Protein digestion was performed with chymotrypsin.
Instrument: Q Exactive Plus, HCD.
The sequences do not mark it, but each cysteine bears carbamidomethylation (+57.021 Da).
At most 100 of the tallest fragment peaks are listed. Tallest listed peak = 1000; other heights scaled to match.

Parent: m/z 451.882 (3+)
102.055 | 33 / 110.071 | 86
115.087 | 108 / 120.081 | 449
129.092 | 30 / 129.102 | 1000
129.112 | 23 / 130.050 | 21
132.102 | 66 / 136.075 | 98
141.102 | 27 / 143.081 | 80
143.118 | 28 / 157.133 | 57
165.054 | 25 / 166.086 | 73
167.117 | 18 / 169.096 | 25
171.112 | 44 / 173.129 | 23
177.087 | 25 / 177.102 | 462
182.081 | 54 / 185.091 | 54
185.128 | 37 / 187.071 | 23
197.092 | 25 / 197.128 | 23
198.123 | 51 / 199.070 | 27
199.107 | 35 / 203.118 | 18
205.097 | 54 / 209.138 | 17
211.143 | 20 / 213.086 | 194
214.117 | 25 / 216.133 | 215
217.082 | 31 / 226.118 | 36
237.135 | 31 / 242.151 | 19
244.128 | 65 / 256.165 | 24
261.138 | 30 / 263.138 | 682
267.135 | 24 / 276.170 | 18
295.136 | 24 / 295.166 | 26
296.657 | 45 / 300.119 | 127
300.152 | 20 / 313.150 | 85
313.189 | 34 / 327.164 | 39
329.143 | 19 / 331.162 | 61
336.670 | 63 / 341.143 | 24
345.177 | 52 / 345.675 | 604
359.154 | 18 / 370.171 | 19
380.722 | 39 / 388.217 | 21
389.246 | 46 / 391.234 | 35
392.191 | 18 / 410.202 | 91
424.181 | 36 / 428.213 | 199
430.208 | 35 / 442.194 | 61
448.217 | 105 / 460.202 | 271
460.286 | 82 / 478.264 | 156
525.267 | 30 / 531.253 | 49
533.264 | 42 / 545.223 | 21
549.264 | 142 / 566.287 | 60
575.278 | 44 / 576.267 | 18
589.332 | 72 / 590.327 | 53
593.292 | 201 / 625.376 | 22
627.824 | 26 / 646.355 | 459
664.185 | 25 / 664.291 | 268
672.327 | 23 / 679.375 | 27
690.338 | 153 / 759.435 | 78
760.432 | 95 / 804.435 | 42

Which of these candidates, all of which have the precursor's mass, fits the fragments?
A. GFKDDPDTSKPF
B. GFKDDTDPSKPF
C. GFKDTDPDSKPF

Answer C: GFKDTDPDSKPF. In terms of matched b and y ions, the counts are 7 for A, 10 for B and 12 for C.

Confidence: 0.99
Annotation: y1 +F at 166.086; y2 +P at 263.138; y3 +K at 391.234; y4 +S at 478.264; y5 +D at 593.292; y6 +P at 690.338; y6++ at 345.675; y10++ at 575.278; b2 +GF at 205.097; b4 +KD at 448.217; b5 +T at 549.264; b6 +D at 664.291; y5-NH3 at 576.267; y6-H2O at 672.327; y6-H2O++ at 336.670; b4-H2O at 430.208; b5-H2O at 531.253; a2 at 177.102; internal DP-CO at 185.091; internal SK-H2O at 198.123; internal DT-H2O at 199.070; internal DP at 213.086; internal SK at 216.133; internal DT at 217.082; internal KD at 244.128; internal FK at 276.170; internal PDS at 300.119; internal DSK-H2O at 313.150; internal SKP at 313.189; internal KDT-H2O at 327.164; internal DSK at 331.162; internal KDT at 345.177; internal PDSK at 428.213; internal KDTD at 460.202; internal PDSKP at 525.267; Imm-F at 120.081